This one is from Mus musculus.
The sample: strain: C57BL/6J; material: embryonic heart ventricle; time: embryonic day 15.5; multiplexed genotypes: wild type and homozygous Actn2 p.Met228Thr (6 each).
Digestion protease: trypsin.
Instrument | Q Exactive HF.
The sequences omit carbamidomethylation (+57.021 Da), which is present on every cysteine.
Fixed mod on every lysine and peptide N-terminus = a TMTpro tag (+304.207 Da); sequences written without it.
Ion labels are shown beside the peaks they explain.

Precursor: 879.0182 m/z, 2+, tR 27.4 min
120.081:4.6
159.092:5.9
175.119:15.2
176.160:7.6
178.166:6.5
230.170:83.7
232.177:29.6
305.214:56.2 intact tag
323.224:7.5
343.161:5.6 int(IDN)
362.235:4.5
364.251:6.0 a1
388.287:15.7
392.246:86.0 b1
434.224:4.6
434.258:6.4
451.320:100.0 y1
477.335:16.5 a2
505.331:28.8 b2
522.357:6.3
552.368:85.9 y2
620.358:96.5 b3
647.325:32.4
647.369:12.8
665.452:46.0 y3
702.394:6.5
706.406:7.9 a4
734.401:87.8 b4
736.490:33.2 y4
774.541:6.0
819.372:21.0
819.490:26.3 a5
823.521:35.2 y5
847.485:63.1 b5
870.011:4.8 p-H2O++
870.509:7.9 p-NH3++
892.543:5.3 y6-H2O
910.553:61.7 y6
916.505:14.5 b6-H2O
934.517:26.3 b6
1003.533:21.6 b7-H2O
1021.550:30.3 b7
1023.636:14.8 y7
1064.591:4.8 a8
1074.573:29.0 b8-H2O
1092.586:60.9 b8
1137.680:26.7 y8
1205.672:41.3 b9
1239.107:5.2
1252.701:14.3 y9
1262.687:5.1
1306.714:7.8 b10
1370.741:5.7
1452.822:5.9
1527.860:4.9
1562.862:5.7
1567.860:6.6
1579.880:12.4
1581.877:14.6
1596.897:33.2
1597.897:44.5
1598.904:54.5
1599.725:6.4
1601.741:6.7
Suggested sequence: SIDNLSSALTK - very high
Modifications: only the fixed ones; Molecular formula: C64[13C]14H135N15[15N]4O25; Calculated mass: 1756.0228 Da; Mass error: -0.5 ppm; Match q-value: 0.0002; Observed mass: 1756.022 Da; Stretches of unproven order: none